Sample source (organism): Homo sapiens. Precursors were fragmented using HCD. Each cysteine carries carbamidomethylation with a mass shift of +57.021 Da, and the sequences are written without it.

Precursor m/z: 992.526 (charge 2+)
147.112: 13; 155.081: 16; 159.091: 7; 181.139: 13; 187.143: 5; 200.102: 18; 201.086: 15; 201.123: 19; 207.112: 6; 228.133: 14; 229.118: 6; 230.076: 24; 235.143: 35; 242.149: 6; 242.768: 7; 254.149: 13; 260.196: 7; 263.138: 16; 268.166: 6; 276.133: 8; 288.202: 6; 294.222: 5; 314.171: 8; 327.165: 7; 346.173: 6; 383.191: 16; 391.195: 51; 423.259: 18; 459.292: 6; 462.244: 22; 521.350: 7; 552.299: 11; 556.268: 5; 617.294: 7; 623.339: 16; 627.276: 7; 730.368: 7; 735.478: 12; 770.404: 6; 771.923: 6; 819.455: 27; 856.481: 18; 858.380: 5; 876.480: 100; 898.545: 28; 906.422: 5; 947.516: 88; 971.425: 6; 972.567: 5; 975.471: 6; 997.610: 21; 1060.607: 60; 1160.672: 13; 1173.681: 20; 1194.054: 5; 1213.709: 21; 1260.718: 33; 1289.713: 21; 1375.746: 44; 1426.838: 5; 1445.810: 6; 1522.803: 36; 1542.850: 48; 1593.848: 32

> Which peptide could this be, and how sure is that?
YVQAFDSLLAGPVAEYLK (almost certain, 99%)

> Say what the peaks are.
y1: 147.112
y2: 260.196
y3: 423.259
y4: 552.299
y5: 623.339
y7: 819.455
y8: 876.480
y9: 947.516
y10: 1060.607
y11: 1173.681
y12: 1260.718
y13: 1375.746
y14: 1522.803
y15: 1593.848
b2: 263.138
b3: 391.195
b8-H2O: 906.422
a2: 235.143
int GP: 155.081
int QA: 200.102
int AE: 201.086
int SL: 201.123
int VQ: 228.133
int LAG: 242.149
int GPV: 254.149
int PVA: 268.166

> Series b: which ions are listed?
b2 and b3.

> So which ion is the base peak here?
That's y8 at m/z 876.480, in other words the last 8 residues (GPVAEYLK), charge 1+.

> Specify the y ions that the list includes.
y1, y2, y3, y4, y5, y7, y8, y9, y10, y11, y12, y13, y14 and y15.